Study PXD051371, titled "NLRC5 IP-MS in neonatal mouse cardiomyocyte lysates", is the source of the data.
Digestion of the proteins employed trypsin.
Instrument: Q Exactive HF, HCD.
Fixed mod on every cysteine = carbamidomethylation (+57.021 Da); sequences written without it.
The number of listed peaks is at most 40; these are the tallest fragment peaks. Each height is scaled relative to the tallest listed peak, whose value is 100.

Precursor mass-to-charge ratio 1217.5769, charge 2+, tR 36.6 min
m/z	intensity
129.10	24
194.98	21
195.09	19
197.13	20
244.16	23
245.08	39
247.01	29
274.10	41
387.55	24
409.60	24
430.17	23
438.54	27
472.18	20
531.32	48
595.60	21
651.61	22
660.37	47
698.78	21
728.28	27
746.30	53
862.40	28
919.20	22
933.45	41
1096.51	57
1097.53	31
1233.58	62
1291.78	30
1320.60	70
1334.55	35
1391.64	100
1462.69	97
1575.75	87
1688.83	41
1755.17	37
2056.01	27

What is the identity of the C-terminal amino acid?
Residue: lysine (K).

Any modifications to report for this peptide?
Modifications to report: none.

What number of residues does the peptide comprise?
Peptide length = 23 residues.

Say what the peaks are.
531.32 (y(4)), 660.37 (y(5)), 862.40 (y(7)), 933.45 (y(8)), 1096.51 (y(9)), 1233.58 (y(10)), 1320.60 (y(11)), 1391.64 (y(12)), 1462.69 (y(13)), 1575.75 (y(14)), 1688.83 (y(15)), 274.10 (b(3)), 746.30 (b(8)), 129.10 (y(1)-H2O), 472.18 (b(5)-H2O), 728.28 (b(8)-H2O)

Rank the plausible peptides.
SADESGQALLAASHYASDEVREK
How sure: 0.99

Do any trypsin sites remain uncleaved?
1; cleavage was missed after R21.

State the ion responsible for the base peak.
At m/z 1391.64 the ion is y(12), which denotes the last 12 residues (ASHYASDEVREK), charge 1+.